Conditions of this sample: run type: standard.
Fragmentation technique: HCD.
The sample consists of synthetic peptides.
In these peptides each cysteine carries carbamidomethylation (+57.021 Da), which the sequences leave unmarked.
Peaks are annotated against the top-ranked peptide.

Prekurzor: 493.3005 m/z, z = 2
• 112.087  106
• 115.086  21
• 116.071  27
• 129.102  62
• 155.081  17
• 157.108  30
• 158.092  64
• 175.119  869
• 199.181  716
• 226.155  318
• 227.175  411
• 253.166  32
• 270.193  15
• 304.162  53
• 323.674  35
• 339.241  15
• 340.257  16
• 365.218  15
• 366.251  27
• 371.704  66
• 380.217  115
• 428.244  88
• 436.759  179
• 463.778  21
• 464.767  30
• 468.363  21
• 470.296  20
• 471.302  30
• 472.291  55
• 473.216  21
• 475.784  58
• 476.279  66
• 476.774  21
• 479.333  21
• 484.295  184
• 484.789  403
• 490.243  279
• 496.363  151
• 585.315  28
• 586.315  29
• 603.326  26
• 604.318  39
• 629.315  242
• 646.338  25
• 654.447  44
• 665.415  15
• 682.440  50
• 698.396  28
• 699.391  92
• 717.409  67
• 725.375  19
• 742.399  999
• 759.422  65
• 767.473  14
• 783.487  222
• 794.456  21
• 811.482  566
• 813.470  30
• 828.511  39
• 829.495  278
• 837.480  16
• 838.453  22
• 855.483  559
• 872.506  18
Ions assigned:
175.119,y1 +R
304.162,y2 +E
490.243,y3 +W
646.338,y4 +R
323.674,y4 2+
759.422,y5 +L
380.217,y5 2+
872.506,y6 +L
436.759,y6 2+
227.175,b2 +IL
340.257,b3 +L
496.363,b4 +R
682.440,b5 +W
811.482,b6 +E
157.108,y1-H2O
158.092,y1-NH3
473.216,y3-NH3
629.315,y4-NH3
742.399,y5-NH3
371.704,y5-NH3 2+
855.483,y6-NH3
428.244,y6-NH3 2+
479.333,b4-NH3
665.415,b5-NH3
794.456,b6-NH3
199.181,a2
468.363,a4
654.447,a5
783.487,a6
484.295,precursor-H2O 2+
484.789,precursor-NH3 2+
270.193,internal-LR
585.315,internal-LRWE
112.087,imm(R-NH3)
Assignment: ILLRWER
P(correct): 99%
PTMs: none; Formula: C46H76N14O10; Matched intensity: 81%